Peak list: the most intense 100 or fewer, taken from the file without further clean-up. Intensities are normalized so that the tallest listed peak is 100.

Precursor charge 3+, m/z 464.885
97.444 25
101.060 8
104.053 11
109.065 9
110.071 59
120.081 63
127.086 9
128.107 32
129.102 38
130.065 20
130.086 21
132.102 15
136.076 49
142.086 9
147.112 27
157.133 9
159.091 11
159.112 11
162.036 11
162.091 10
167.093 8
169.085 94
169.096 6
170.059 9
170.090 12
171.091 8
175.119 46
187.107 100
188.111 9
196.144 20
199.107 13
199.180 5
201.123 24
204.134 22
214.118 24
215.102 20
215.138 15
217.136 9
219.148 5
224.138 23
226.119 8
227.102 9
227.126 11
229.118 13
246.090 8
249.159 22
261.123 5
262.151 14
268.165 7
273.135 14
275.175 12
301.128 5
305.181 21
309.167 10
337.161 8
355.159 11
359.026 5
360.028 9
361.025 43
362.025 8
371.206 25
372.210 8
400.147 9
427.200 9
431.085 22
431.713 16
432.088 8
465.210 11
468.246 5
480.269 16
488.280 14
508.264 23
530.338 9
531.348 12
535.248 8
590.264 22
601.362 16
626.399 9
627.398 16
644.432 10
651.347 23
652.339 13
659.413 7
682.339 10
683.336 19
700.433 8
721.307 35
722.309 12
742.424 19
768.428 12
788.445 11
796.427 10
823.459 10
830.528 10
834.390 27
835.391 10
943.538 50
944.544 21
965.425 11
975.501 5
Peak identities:
y1: 175.119
y3: 427.200
y4: 590.264
y5: 721.307
y6: 834.390
y7: 965.425
b2: 215.102
a2: 187.107
immonium M: 104.053
immonium H: 110.071
immonium Y: 136.076
a2 13C: 188.111
y5 13C: 722.309
y6 13C: 835.391
Top candidate: DVVNMLMYHDR, probability 99%
Mods: none
Explained intensity: 24%
Cleavages seen: 7 of 10
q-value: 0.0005
Measured neutral mass: 1391.633 Da
Order taken from the database: D1-V2, V3-N4, H9-D10

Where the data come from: Sampled organism(s): Mus musculus. Recorded for this sample: material: whole brain lysate immunoprecipitate; treatment: anti-Gαo IP, GDP; dose: 100 µM nucleotide; extract: gel plug in-gel tryptic digest. Proteins were proteolysed with trypsin. Mass spectrometer: Q Exactive Plus. Fragmentation method: HCD.